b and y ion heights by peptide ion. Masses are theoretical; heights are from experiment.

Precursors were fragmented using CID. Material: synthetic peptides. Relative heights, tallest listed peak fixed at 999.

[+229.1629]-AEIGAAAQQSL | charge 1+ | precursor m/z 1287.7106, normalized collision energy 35
430.250 290 b2
543.334 320 b3
600.355 400 b4
671.393 679 b5
742.430 859 b6
745.384 30 y8
813.467 749 b7
858.468 50 y9
941.525 859 b8
987.511 30 y10
1069.584 999 b9
1156.616 549 b10

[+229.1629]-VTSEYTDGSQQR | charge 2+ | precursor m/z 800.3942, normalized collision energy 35
329.239 100 b1
430.286 50 b2
431.236 10 y3
517.318 40 b3
518.268 20 y4
575.290 999 y5
646.361 180 b4
690.317 40 y6
791.364 100 y7
809.424 70 b5
910.472 70 b6
954.428 140 y8
1025.499 799 b7
1082.520 40 b8
1083.470 50 y9
1169.552 40 b9
1170.502 90 y10
1271.550 220 y11
1297.611 30 b10
1425.670 40 b11

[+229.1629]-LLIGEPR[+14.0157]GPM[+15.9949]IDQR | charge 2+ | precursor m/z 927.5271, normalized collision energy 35
303.178 689 y2
343.254 50 b1
456.338 80 b2
511.832 20 b7^2
531.289 20 y4
540.342 20 b8^2
550.287 40 y9^2
569.422 120 b3
588.869 20 b9^2
614.809 10 y10^2
626.444 50 b4
643.320 20 y11^2
678.324 20 y5
699.862 10 y12^2
718.928 20 b11^2
755.486 919 b5
756.404 260 y13^2
775.377 50 y6
776.442 100 b12^2
832.398 120 y7
840.471 100 b13^2
852.539 70 b6
1002.515 10 y8
1022.656 90 b7
1079.677 30 b8
1099.568 440 y9
1323.766 20 b10
1398.716 40 y12
1436.850 20 b11
1511.800 30 y13
1551.877 999 b12
1679.935 50 b13

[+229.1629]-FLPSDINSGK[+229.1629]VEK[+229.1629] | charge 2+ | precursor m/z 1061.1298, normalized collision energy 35
376.276 180 y1
377.239 390 b1
490.323 579 b2
505.318 100 y2
553.353 20 y6^2
587.375 20 b3
604.387 80 y3
610.374 30 y7^2
666.916 350 y8^2
674.407 40 b4
724.430 10 y9^2
759.440 110 b10^2
767.946 40 y10^2
789.434 999 b5
808.974 70 b11^2
816.472 460 y11^2
873.014 729 y12^2
902.518 130 b6
961.645 70 y4
1016.561 160 b7
1018.666 160 y5
1103.593 50 b8
1105.698 190 y6
1160.615 40 b9
1219.741 220 y7
1332.825 919 y8
1447.852 80 y9
1517.873 90 b10
1534.884 60 y10
1616.941 50 b11
1631.937 979 y11
1745.021 150 y12
1745.984 180 b12